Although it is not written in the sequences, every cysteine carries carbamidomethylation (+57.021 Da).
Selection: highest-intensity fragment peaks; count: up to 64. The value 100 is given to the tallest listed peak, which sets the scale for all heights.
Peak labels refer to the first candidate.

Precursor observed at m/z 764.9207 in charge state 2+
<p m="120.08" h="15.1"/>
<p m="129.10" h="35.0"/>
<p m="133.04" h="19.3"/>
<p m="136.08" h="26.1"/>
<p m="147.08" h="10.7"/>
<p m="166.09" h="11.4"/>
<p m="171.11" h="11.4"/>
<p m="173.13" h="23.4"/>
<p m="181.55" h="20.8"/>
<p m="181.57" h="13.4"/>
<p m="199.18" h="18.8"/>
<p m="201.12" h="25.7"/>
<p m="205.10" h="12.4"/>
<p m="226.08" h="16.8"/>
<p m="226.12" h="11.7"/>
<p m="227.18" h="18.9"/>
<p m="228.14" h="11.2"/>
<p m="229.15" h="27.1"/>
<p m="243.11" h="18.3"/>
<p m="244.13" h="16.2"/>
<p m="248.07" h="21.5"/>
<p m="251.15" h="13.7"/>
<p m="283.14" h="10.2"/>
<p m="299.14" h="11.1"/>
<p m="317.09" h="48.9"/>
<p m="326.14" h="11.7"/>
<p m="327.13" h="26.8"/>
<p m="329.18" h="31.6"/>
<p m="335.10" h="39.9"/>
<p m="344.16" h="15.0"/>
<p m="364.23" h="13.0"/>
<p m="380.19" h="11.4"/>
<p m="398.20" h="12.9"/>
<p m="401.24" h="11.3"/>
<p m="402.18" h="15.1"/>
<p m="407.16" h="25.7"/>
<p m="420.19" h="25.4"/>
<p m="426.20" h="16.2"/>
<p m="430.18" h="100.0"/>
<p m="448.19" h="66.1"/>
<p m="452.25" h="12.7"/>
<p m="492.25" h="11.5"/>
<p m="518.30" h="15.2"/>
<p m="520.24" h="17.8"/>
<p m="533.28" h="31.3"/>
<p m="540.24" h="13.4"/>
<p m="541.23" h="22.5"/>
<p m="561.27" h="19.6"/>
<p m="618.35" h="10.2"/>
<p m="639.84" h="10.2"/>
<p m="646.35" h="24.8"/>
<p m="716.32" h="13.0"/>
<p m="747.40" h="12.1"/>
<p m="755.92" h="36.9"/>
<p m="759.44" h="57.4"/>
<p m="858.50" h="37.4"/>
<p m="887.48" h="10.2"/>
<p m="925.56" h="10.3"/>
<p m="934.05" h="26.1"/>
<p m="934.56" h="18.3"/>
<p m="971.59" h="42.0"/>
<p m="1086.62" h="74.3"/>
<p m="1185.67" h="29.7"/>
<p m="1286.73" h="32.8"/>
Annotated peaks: 518.30 (y4), 646.35 (y5), 759.44 (y6), 858.50 (y7), 971.59 (y8), 1086.62 (y9), 1185.67 (y10), 1286.73 (y11), 243.11 (b2), 344.16 (b3), 226.08 (b2-NH3), 326.14 (b3-H2O), 327.13 (b3-NH3), 426.20 (b4-NH3), 540.24 (b5-H2O), 541.23 (b5-NH3), 639.84 (b11-H2O++), 755.92 (prec-H2O++)
Candidates:
1. QNTVDLVIQRELT (99%)
Molecular formula: C65H113N19O23; Theoretical neutral mass: 1527.8257 Da; Share of listed intensity explained: 34%; Bonds covered: 8 of 12; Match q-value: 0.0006; Protein match: Leucine-rich repeat-containing protein 7 (LRRC7, Q96NW7); Organism: Homo sapiens; Specificity: one end was not made by the enzyme; Residues the ladder does not order: Q1-N2, R10-T13

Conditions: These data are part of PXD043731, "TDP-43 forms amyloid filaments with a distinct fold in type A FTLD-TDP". Sampled organism(s): Homo sapiens. Proteins were proteolysed with chymotrypsin. Measured on Orbitrap Eclipse (HCD).